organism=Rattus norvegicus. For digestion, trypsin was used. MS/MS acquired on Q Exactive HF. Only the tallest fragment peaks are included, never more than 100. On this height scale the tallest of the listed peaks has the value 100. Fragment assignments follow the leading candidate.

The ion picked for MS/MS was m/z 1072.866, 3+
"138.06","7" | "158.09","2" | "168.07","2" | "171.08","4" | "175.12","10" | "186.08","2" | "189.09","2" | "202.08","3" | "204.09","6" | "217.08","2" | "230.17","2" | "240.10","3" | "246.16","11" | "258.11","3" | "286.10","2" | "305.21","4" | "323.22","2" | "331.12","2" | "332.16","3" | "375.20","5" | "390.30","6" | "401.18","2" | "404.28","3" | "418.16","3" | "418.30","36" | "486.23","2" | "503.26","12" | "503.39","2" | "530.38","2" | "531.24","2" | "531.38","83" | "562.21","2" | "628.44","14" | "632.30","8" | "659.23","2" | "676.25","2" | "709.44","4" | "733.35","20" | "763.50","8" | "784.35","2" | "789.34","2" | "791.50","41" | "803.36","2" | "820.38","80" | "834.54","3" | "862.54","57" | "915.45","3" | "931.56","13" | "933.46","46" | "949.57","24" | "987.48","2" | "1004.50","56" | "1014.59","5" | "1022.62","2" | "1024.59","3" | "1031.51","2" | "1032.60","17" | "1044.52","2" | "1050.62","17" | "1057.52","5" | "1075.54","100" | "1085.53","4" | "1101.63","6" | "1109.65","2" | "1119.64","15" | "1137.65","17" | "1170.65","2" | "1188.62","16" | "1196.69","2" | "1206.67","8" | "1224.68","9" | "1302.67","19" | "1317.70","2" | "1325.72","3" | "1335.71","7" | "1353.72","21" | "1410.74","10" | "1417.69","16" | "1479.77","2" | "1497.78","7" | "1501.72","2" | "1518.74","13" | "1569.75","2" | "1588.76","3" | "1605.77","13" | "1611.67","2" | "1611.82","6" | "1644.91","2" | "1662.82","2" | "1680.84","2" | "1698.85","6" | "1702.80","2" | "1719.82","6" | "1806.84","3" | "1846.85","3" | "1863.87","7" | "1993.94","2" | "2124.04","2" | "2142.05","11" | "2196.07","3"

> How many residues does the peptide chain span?
A total of 28 residues.

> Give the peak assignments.
175.12 y_1 +R | 246.16 y_2 +A | 375.20 y_3 +E | 503.26 y_4 +Q | 632.30 y_5 +E | 733.35 y_6 +T | 820.38 y_7 +S | 933.46 y_8 +L | 1004.50 y_9 +A | 1075.54 y_10 +A | 1188.62 y_11 +I | 1302.67 y_12 +N | 1417.69 y_13 +D | 1518.74 y_14 +T | 1605.77 y_15 +S | 1719.82 y_16 +N | 1806.84 y_17 +S | 1863.87 y_18 +G | 418.30 b_1 +[TMTpro]-I | 531.38 b_2 +L | 628.44 b_3 +P | 791.50 b_4 +Y | 862.54 b_5 +A | 949.57 b_6 +S | 1050.62 b_7 +T | 1137.65 b_8 +S | 1224.68 b_9 +S | 1353.72 b_10 +E | 1410.74 b_11 +G | 1497.78 b_12 +S | 1611.82 b_13 +N | 1698.85 b_14 +S | 2142.05 b_18 | 158.09 y_1-NH3 | 486.23 y_4-NH3 | 803.36 y_7-NH3 | 915.45 y_8-H2O | 987.48 y_9-NH3 | 1057.52 y_10-H2O | 1501.72 y_14-NH3 | 1588.76 y_15-NH3 | 1702.80 y_16-NH3 | 1846.85 y_18-NH3 | 931.56 b_6-H2O | 1032.60 b_7-H2O | 1119.64 b_8-H2O | 1206.67 b_9-H2O | 1335.71 b_10-H2O | 1479.77 b_12-H2O | 1680.84 b_14-H2O | 2124.04 b_18-H2O | 2196.07 b_19-NH3 | 390.30 a_1 | 503.39 a_2 | 763.50 a_4 | 834.54 a_5 | 1022.62 a_7 | 1109.65 a_8 | 1196.69 a_9 | 1325.72 a_10 | 171.08 int. ST-H2O | 189.09 int. ST | 202.08 int. SN | 217.08 int. SE | 240.10 int. EQ-H2O | 258.11 int. EQ | 331.12 int. TDN | 332.16 int. PYA | 418.16 int. NSTD | 305.21 whole tag

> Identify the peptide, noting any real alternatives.
[TMTpro]-ILPYASTSSEGSNSTDNIAALSTEQEAR
Certainty: 99%

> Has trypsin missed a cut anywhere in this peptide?
No, none.

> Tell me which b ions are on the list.
b1, b2, b3, b4, b5, b6, b7, b8, b9, b10, b11, b12, b13, b14 and b18.

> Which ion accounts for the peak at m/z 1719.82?
That's y_16 at m/z 1719.82, in other words the last 16 residues (NSTDNIAALSTEQEAR), charge 1+.

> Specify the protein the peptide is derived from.
NHS-like 2 (Nhsl2, A0ABK0LAX7), residues 545 to 572.